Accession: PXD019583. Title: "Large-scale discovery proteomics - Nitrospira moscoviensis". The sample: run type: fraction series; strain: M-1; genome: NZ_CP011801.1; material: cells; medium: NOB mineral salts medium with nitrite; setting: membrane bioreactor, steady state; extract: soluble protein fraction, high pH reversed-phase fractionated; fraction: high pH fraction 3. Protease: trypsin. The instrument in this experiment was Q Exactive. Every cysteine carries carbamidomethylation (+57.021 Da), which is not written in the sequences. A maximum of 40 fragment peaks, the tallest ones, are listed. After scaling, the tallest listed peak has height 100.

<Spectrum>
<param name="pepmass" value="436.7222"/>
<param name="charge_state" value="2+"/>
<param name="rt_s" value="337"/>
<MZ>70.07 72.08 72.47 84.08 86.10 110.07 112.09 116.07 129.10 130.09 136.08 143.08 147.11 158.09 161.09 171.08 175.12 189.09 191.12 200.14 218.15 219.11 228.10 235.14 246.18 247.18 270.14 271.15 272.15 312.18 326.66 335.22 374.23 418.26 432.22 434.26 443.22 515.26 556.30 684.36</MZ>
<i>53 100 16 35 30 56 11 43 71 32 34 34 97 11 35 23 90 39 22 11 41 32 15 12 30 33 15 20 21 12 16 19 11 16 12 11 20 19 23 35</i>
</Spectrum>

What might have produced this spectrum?
1) STGALMHR, probability 0.99

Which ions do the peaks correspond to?
immonium L/I (86.10) | immonium H (110.07) | immonium R-NH3 (112.09) | y1-NH3 (158.09) | a2 (161.09) | b2-H2O (171.08) | y1 (175.12) | b2 (189.09) | b3-H2O (228.10) | y4-NH3^2 (270.14) | y2 (312.18) | y3 (443.22) | y4 (556.30) | y6 (684.36)

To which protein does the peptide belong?
S-adenosylmethionine:tRNA ribosyltransferase-isomerase (queA, A0A0K2G8N3), residues 34 to 41.

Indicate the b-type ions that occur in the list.
b2.

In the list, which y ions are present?
y1, y2, y3, y4 and y6.